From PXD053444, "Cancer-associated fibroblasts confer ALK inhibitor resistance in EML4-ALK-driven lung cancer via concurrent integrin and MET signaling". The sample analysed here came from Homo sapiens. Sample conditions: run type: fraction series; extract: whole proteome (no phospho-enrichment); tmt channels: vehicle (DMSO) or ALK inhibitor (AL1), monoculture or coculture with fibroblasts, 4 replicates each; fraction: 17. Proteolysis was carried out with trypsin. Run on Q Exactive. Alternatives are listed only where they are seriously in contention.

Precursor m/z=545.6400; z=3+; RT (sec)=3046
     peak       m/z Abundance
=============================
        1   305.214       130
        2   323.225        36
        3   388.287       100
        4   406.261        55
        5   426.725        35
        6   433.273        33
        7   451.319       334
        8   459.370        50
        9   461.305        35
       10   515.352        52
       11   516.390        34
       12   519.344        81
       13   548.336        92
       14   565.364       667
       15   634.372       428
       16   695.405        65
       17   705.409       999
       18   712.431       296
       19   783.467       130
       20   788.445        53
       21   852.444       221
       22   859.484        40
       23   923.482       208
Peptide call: [+304.2071]-TLDAM[+15.9949]AFNK[+304.2071] - high, 99%
Mods: a TMTpro tag on the N-terminus, oxidation on M5 and a TMTpro tag on K9
Calculated mass: 1633.8995 Da
Share of listed intensity explained: 91%
Backbone bonds with an ion: 8 of 8
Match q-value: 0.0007
Protein: Beta-hexosaminidase subunit beta (HEXB, P07686)
Location: 222-230
Order taken from the database: none
Identified fragments:
305.214: intact tag
406.261: b1
451.319: y1
519.344: b2
548.336: y2-NH3
565.364: y2
634.372: b3
695.405: y3-NH3
705.409: b4
712.431: y3
783.467: y4
788.445: b5-CH4SO
852.444: b5
859.484: b6-CH4SO
923.482: b6